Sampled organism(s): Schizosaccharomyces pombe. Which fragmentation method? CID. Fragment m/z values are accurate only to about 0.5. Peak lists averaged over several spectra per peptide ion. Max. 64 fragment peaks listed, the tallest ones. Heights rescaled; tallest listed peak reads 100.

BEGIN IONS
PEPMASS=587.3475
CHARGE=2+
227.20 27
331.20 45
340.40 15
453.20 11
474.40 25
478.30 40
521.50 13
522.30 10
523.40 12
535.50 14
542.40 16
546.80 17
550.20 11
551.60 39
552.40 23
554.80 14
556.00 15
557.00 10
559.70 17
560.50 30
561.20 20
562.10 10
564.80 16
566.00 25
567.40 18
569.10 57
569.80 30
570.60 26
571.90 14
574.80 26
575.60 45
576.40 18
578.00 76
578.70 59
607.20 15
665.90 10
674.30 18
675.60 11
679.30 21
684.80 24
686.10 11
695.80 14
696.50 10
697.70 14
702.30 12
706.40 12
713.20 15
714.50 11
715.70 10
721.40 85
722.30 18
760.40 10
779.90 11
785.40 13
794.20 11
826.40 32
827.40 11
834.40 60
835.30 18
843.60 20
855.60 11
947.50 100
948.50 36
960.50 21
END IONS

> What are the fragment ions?
331.20	y3
478.30	y4
607.20	y5
721.40	y6
834.40	y7
947.50	y8
474.40	y8++
227.20	b2
340.40	b3
567.40	b5
696.50	b6
843.60	b7
578.70	p-H2O++
722.30	y6 isotope
835.30	y7 isotope
948.50	y8 isotope

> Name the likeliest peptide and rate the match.
LLLLNEFPSK (prob. 0.99)

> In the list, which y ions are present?
y3, y4, y5, y6, y7 and y8.